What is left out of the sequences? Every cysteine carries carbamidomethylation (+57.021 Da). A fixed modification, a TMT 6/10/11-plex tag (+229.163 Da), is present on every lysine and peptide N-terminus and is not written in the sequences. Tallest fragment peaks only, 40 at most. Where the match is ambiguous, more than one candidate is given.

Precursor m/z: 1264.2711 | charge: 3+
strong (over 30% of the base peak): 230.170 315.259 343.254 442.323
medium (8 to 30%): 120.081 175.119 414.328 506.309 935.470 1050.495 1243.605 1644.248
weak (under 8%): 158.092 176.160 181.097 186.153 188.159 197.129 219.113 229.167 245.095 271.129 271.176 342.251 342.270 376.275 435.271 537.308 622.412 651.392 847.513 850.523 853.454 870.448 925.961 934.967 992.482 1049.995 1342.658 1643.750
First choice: LVPM[Oxidation]VEEFCNLDDDELRESCLQAFEAFLR
Est. probability: 90%
Other possibilities: nothing close
Mass error: +0.6 ppm; Bond coverage: 10 of 28; From protein: Cullin-associated NEDD8-dissociated protein 2 (Cand2, Q6ZQ73); Residues: 259-287; Protein's organism: Mus musculus
Labelled peaks: 175.119: y1 +R, 435.271: y3 +FL, 506.309: y4 +A, 853.454: y7 +AFE, 870.448: y14(2+), 934.967: y15(2+) +E, 992.482: y16(2+) +D, 1049.995: y17(2+) +D, 343.254: b1 +L, 442.323: b2 +V, 158.092: y1-17, 271.176: y2-17, 925.961: y15-18(2+), 622.412: b4-64, 850.523: b6-64, 315.259: a1, 414.328: a2, 197.129: internal-VP, 219.113: internal-AF, 245.095: internal-PM[Oxidation], 120.081: immonium F, 230.170: cleaved tag, 935.470: y15(2+) 13C, 1050.495: y17(2+) 13C

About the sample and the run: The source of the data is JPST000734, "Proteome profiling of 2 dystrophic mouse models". Organism(s): Mus musculus. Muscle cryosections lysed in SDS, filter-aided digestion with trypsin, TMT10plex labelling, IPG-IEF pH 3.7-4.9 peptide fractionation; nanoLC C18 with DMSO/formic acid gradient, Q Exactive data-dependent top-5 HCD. Recorded for this sample: strain: C57BL/6 background; material: tibialis anterior muscle; health: mixed: healthy and Duchenne muscular dystrophy models; time: 16 weeks of age; multiplexed genotypes: wild type, mdx, mdx52 (3 mice each); fraction: IEF fraction 14. Digestion protease: trypsin. MS2 spectra: HCD, acquired on Q Exactive.